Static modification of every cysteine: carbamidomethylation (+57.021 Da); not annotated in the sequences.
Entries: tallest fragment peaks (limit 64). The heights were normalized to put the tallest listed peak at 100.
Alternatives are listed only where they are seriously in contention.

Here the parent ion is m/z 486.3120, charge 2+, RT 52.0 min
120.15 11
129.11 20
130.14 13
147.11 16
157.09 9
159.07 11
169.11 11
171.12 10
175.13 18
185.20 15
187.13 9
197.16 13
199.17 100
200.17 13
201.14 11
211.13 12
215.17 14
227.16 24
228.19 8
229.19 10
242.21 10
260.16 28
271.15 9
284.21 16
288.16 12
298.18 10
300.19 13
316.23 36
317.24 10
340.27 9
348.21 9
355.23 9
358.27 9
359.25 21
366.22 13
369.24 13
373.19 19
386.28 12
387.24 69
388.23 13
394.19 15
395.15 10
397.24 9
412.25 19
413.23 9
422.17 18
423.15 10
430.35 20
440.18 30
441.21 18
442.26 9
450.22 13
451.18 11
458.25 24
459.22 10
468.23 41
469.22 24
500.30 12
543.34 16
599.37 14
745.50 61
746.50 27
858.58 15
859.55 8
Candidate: LLSDIAVLK, very strong, 99%
Modifications: none; Elemental formula: C45H82N10O13; Theoretical neutral mass: 970.6063 Da; Matched intensity: 34%; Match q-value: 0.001; Protein: Paraflagellar rod component Par4, putative (Tb05.45E22.830, Q57Z01); Location: 434-442; Protein's organism: Trypanosoma brucei
Fragment matches: 199.17: a2, 745.50: y7, 260.16: y2, 746.50: y7 13C, 227.16: b2, 359.25: y3, 129.11: y1-18, 430.35: y4, 373.19: y7^2+, 543.34: y5, 147.11: y1, 858.58: y8, 242.21: y2-18, 859.55: y8 13C

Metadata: The sample was sourced from Trypanosoma brucei. Sample details: strain: procyclic form 29-13; material: mitochondrial extract; extract: streptavidin pulldown of biotinylated proteins; genotype: RESC6-TurboID, RESC14 RNAi. The protease used was trypsin. For these measurements the instrument was Orbitrap Fusion Lumos and fragmentation was done by HCD. MS2 resolution: low (0.5 m/z tolerance).